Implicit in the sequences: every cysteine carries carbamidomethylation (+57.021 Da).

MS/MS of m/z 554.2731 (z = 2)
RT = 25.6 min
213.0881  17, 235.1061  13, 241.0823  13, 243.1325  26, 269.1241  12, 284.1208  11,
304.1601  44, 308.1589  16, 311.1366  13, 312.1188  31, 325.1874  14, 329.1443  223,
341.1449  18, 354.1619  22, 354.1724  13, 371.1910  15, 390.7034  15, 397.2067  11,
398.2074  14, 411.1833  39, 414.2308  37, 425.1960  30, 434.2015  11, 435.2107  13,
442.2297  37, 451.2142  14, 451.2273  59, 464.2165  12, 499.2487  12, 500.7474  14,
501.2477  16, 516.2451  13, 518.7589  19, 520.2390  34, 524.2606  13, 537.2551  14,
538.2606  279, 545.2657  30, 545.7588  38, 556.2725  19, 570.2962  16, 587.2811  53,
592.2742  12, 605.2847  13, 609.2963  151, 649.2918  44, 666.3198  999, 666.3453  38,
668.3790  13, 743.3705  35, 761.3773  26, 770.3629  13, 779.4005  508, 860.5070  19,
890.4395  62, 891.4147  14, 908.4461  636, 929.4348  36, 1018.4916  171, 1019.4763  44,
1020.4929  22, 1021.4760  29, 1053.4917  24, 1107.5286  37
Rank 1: AQELGASFER
Est. probability: 0.99
Runners-up: none found
Modified residues: none; Calculated monoisotopic mass: 1106.5356 Da; Bond coverage: 8 of 9; Protein match: 2-oxoglutarate-dependent ethylene/succinate-forming enzyme (CCNA_00200, A0A0H3C4P2); Organism: Caulobacter vibrioides; Order not fixed by the main ion series: E9-R10
Assigned peaks: internal SF 235.1061, internal EL 243.1325, y2 304.1601, b3-H2O 311.1366, b3-NH3 312.1188, b3 329.1443, internal QEL 371.1910, a4 414.2308, b4-NH3 425.1960, y3-NH3 434.2015, b4 442.2297, y3 451.2273, b5 499.2487, y9^2 518.7589, y4 538.2606, precursor-H2O^2 545.2657, precursor-NH3^2 545.7588, y5-NH3 592.2742, y5 609.2963, y6-NH3 649.2918, y6 666.3198, y7 779.4005, y8-H2O 890.4395, y8-NH3 891.4147, y8 908.4461, y9-H2O 1018.4916, y9-NH3 1019.4763

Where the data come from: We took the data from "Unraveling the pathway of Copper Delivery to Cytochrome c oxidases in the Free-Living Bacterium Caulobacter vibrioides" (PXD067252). The origin of the sample is Caulobacter vibrioides NA1000. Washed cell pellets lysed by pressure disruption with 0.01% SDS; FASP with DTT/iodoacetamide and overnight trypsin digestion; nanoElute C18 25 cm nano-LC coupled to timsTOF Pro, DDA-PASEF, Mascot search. Sample conditions: strain: NA1000; material: whole cells. Proteolysis was carried out with trypsin. Measured on timsTOF Pro.